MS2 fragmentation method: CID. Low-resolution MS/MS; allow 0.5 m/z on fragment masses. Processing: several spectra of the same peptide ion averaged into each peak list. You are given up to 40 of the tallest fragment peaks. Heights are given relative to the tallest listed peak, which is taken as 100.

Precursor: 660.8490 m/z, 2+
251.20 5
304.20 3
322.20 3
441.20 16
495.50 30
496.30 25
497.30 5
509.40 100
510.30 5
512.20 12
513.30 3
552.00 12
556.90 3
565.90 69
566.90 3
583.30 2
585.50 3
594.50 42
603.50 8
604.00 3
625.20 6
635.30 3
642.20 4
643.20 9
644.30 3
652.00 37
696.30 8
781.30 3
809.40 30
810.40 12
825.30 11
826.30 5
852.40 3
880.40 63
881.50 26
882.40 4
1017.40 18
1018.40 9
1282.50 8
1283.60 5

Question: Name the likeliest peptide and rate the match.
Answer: Q(pyro)RLDSLLAHLGD
Probability: 0.99
Competing matches: none

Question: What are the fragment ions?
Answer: b9++ (509.40), b10++ (565.90), b8 (880.40), b11++ (594.50), precursor-H2O++ (652.00), b7 (809.40), b8 M+1 (881.50), b9 (1017.40), y4 (441.20), b7 M+1 (810.40), y5 (512.20), y8 (825.30), b9 M+1 (1018.40), b6 (696.30), y6 (625.20), b2-NH3 (251.20), y8 M+1 (826.30), y5 M+1 (513.30), y3 (304.20), a7 (781.30), a8 (852.40), b5 (583.30)

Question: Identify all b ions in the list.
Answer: b5, b6, b7, b8, b9, b10 and b11.